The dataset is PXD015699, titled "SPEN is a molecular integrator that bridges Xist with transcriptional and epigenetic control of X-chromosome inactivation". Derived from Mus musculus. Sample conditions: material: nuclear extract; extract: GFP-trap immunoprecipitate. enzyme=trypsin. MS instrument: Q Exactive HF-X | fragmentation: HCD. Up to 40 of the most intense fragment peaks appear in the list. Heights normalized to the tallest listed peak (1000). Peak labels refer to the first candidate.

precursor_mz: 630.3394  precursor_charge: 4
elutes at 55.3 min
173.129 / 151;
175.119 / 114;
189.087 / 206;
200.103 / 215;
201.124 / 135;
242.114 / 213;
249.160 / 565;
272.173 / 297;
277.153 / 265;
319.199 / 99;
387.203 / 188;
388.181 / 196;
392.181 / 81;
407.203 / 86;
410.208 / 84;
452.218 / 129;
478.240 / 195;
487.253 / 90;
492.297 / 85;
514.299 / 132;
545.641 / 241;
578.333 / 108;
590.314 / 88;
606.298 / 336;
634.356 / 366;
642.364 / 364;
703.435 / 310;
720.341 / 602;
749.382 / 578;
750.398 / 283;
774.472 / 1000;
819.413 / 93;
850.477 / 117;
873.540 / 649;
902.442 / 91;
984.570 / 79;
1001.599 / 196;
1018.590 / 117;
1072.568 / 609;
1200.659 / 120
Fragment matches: y5+ at 590.314, y10+ at 1072.568, y11+ at 1200.659, y15++ at 850.477, b3+ at 407.203, b4+ at 478.240, b5+ at 606.298, b6+ at 720.341, b7+ at 819.413, b7++ at 410.208, b8-H2O+ at 902.442, b8-NH3++ at 452.218, internal-PSG at 242.114, internal-TVW at 387.203
Peptide call: RSYAQNVTVWIKPSGLQTDVQK, probability 90%
Mods: none
Calculated monoisotopic mass: 2517.3340 Da
Intensity explained: 30%
Bond coverage: 8 of 21
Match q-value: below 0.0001
Protein: Integrator complex subunit 14 (Ints14, Q8R3P6)
Precursor neutral mass: 2517.328 Da
Residues whose order the peaks leave open: R1-Y3, T8-I11, P13-Q17, T18-K22
Another precursor seems to contribute: STAQVAASLLATK [z=2] - b2+ at 189.087, y3+ at 319.199, b4+ at 388.181, b5+ at 487.253, y7+ at 703.435, y8+ at 774.472, y9+ at 873.540, y10+ at 1001.599